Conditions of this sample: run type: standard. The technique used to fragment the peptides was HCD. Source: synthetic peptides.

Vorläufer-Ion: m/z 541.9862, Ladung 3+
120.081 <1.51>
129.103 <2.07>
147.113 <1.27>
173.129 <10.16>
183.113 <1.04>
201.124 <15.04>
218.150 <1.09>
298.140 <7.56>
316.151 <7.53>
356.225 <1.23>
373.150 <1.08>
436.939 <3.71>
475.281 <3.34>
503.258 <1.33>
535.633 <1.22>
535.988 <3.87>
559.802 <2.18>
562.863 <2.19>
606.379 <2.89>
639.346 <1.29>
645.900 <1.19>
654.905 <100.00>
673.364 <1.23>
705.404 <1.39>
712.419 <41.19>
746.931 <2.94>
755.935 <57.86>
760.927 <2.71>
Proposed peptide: ISDPSPRILQLSVAK
Match probability: 99%
Competing matches: nothing close
Mods: none
Molecular formula: C72H126N20O22
Theoretical neutral mass: 1622.9356 Da
Precursor error: +0.7 ppm
Intensity explained: 95%
Observed mass: 1622.937 Da
Order not fixed by the main ion series: P6-V13
Annotation: 129.103 is y1-H2O | 147.113 is y1 | 173.129 is a2 | 183.113 is b2-H2O | 201.124 is b2 | 218.150 is y2 | 298.140 is b3-H2O | 316.151 is b3 | 436.939 is y12+++ | 475.281 is y13+++ | 535.988 is precursor-H2O+++ | 562.863 is y10++ | 606.379 is y11++ | 645.900 is y12-H2O++ | 654.905 is y12++ | 712.419 is y13++ | 746.931 is y14-H2O++ | 755.935 is y14++